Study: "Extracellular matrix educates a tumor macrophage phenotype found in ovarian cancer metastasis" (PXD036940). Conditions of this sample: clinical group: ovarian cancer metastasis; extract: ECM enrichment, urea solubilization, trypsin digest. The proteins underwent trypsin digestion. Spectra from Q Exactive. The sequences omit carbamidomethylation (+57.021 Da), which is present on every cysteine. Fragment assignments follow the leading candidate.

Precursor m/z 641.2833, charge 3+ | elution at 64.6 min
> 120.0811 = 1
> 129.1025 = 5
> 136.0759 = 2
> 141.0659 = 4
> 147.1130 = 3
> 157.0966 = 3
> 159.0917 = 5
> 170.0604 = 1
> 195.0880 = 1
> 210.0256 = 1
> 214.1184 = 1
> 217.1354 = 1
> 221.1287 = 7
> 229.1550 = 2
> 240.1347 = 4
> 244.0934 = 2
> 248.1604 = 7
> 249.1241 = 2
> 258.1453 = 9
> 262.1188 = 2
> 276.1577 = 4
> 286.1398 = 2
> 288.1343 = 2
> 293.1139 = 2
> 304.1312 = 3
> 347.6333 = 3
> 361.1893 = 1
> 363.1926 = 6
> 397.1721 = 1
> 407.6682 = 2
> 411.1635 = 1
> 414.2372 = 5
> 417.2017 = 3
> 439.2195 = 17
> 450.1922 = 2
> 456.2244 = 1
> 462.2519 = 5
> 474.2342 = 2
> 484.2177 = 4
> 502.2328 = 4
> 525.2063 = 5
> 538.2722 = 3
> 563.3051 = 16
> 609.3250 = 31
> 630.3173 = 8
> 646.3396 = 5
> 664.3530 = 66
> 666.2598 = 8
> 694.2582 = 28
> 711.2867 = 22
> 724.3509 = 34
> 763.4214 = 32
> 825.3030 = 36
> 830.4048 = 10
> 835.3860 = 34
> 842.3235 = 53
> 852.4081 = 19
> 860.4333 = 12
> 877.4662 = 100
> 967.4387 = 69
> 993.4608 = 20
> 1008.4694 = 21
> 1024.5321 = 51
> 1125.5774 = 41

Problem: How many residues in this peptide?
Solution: 16 residues.

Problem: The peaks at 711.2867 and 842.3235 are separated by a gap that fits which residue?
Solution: The match is methionine (M): gap 131.0368, residue mass 131.0405.

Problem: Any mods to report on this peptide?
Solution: Nope.

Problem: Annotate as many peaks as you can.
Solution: 129.1025 [y_1-18] | 136.0759 [immonium Y] | 147.1130 [y_1] | 159.0917 [immonium W] | 195.0880 [int(GH)] | 244.0934 [int(DQ)] | 258.1453 [y_2-18] | 276.1577 [y_2] | 286.1398 [int(DGL)] | 293.1139 [int(YE)] | 347.6333 [b_6-17(2+)] | 411.1635 [int(GHTD)] | 439.2195 [y_3] | 484.2177 [y_8(2+)] | 609.3250 [y_5] | 694.2582 [b_6-17] | 711.2867 [b_6] | 724.3509 [y_6] | 825.3030 [b_7-17] | 835.3860 [y_7-17] | 842.3235 [b_7] | 852.4081 [y_7] | 967.4387 [y_8]

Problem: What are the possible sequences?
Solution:
1. WNGHTDMIDQDGLYEK | 99%

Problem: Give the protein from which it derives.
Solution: Prenylcysteine oxidase 1 (PCYOX1, Q9UHG3), residues 485 to 500.

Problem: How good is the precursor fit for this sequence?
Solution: The deviation from the calculated m/z of 641.2844 is -1.6 ppm.

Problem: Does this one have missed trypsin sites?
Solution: Missed cleavages: none.